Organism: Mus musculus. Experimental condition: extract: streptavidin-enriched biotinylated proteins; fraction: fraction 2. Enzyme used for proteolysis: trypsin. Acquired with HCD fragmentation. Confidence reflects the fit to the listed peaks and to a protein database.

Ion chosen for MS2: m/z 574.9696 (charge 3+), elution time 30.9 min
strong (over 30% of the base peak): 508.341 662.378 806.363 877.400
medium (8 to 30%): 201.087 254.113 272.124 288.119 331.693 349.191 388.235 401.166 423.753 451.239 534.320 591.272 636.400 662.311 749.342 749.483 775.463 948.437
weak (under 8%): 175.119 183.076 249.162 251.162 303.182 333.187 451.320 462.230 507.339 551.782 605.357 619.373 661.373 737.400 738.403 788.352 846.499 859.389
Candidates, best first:
1. [TMTpro]-ASAAGLAAGSAEETGR (99%)
Chemical formula: C64[13C]7H120N20[15N]2O27 | Calculated mass: 1721.8869 Da | Precursor error: +0.1 ppm | Intensity explained: 58% | Cleavages seen: 12 of 15 | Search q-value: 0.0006 | Species: Mus musculus
Peak labels:
ion	m/z
y1	175.119
y3	333.187
y4	462.230
y5	591.272
y6	662.311
y7	749.342
y8	806.363
y9	877.400
y10	948.437
b3	534.320
b4	605.357
b5	662.378
b6	775.463
b7	846.499
y8-18	788.352
y9-18	859.389
int(AE-18)	183.076
int(AE)	201.087
int(SAE)	288.119